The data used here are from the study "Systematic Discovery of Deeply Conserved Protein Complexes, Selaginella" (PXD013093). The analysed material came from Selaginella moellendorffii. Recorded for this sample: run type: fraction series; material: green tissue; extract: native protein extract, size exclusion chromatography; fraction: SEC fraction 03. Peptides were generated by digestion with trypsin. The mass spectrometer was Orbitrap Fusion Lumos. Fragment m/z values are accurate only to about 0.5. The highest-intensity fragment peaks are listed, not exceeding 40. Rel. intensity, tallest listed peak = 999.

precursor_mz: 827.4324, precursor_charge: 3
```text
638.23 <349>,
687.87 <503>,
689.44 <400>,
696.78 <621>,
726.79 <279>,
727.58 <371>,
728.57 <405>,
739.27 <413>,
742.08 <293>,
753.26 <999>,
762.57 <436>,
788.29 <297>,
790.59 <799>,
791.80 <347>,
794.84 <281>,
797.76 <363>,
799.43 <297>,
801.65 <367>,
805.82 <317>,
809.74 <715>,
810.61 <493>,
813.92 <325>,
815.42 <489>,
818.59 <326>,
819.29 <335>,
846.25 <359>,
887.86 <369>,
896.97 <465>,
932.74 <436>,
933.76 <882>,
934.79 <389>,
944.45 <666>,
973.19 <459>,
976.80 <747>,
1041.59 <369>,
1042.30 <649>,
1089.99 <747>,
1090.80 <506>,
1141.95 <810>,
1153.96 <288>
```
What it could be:
1. VVSLHGDRPDESVLWTLSADVGK - 90%
Calculated mass: 2479.2707 Da
Error: +1.9 ppm
Measured neutral mass: 2479.275 Da
Order not fixed by the main ion series: S3-L4, G6-V13, L17-K23
Ions assigned: 689.44 y7, 790.59 y8, 976.80 y9, 973.19 y18++, 1041.59 y19++, 1141.95 y21++, 794.84 y22+++, 696.78 b13++, 753.26 b14++, 846.25 b15++, 726.79 y20-H2O+++ or b20+++, 1089.99 b20++ or y10